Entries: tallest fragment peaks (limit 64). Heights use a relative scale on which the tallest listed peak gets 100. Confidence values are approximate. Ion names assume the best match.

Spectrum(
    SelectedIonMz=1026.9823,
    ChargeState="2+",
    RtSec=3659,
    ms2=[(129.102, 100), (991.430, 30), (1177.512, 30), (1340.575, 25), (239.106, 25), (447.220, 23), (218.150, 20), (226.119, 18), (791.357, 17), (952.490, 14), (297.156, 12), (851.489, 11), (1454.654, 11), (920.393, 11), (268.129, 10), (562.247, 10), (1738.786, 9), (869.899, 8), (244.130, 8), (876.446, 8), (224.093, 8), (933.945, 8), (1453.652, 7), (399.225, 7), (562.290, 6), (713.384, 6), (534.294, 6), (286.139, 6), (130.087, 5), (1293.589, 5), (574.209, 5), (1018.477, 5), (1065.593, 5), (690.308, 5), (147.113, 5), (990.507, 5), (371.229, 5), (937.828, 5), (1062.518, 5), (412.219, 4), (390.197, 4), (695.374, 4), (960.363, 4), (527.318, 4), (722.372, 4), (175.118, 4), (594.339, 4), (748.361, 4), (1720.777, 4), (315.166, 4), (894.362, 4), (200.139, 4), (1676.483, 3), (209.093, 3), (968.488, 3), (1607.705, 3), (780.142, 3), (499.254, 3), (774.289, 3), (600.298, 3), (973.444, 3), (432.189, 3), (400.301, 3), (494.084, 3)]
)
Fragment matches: 147.11 y1+, 218.15 y2+, 390.20 y4+, 447.22 y5+, 562.25 y6+, 690.31 y7+, 791.36 y8+, 920.39 y9+, 991.43 y10+, 1177.51 y11+, 1340.58 y12+, 1453.65 y13+, 1738.79 y16+, 869.90 y16++, 933.95 y17++, 315.17 b3+, 412.22 b4+, 499.25 b5+, 600.30 b6+, 713.38 b7+, 876.45 b8+, 1062.52 b9+, 1720.78 b16+, 129.10 y1-H2O+, 130.09 y1-NH3+, 200.14 y2-H2O+, 297.16 b3-H2O+, 695.37 b7-H2O+, 244.13 DK internal, 268.13 PST-H2O internal, 286.14 PST internal, 399.23 PSTL internal, 562.29 PSTLY internal, 748.36 PSTLYW internal, 1454.65 y13+ isotope
Proposed peptide: ADKPSTLYWAETQDGGDAK, probability 0.99
Mods: none
Elemental formula: C89H133N23O33
Mass error: +3.1 ppm
Cleavages seen: 17 of 18
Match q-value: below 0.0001
Precursor neutral mass: 2051.950 Da

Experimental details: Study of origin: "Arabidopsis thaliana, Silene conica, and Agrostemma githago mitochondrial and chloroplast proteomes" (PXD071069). Sample conditions: organism: Arabidopsis thaliana; strain: Col-0; material: purified chloroplasts from rosette leaves; time: about 9 weeks after sowing; medium: potting mix, short day (10 h light); extract: PreOmics iST lysis, S-trap tryptic digest. For digestion, trypsin was used. Mass spectrometer: Q Exactive HF. Fragmentation method: HCD.